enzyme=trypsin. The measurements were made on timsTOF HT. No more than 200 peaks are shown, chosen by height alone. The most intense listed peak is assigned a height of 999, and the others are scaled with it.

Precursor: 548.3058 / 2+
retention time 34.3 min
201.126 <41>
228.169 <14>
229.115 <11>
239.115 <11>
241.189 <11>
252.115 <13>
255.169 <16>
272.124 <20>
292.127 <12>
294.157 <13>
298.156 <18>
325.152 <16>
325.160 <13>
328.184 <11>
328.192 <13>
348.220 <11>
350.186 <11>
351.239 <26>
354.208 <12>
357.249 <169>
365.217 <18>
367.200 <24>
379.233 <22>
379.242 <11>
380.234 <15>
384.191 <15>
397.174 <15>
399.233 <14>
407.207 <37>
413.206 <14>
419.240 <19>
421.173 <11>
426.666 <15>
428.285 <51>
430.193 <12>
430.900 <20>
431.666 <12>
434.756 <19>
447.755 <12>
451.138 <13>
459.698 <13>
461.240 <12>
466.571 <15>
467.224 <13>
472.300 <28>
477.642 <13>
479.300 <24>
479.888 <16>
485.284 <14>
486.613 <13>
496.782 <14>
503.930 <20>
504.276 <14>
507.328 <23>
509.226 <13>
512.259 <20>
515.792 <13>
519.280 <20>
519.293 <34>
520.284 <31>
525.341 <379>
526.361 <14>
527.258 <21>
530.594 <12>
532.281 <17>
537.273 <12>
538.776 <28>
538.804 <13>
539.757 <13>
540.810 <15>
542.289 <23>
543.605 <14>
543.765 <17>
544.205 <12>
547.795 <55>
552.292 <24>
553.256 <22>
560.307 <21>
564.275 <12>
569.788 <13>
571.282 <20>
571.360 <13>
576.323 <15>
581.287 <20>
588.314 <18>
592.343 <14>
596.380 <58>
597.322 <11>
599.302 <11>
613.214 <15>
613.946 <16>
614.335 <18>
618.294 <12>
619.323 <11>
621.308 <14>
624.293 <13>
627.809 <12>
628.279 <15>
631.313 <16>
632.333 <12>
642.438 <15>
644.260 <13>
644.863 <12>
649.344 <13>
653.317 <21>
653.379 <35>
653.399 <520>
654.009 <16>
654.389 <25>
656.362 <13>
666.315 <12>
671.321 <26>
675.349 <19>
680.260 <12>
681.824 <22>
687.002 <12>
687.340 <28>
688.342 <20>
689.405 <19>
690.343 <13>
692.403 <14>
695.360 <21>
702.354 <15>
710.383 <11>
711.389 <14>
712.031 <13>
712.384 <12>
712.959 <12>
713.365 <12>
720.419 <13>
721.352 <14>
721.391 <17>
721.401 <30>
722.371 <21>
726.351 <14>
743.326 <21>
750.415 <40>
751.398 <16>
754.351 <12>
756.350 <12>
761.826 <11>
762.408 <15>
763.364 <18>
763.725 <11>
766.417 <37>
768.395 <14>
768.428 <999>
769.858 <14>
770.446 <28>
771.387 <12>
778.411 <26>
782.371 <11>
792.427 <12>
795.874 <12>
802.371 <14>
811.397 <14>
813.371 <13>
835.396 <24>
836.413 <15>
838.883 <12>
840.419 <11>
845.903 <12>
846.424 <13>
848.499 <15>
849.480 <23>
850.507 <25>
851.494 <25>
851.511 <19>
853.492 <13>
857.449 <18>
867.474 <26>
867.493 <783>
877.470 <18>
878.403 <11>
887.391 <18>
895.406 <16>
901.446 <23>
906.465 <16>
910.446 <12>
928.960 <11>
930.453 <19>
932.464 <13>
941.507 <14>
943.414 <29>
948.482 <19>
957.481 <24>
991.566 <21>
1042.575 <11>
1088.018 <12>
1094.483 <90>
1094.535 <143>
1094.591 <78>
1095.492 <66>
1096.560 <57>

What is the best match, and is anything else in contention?
DIVDGAPAPIK
Posterior probability: 99%
Close rivals: none found

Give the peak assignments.
201.126 -> a2 | 229.115 -> b2 | 272.124 -> int. VDG | 328.184 -> b3 | 357.249 -> y3 | 379.233 -> int. PAPI | 428.285 -> y4 | 525.341 -> y5 | 553.256 -> b6-H2O | 571.282 -> b6 | 596.380 -> y6 | 653.399 -> y7 | 721.352 -> b8-H2O | 750.415 -> y8-H2O | 751.398 -> y8-NH3 | 768.428 -> y8 | 836.413 -> b9 | 849.480 -> y9-H2O | 867.493 -> y9

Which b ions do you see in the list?
b2, b3, b6 and b9.

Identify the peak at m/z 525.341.
Ion y5 is the peak at m/z 525.341: the last 5 residues (PAPIK), charge 1+.

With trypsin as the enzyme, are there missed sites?
No, none.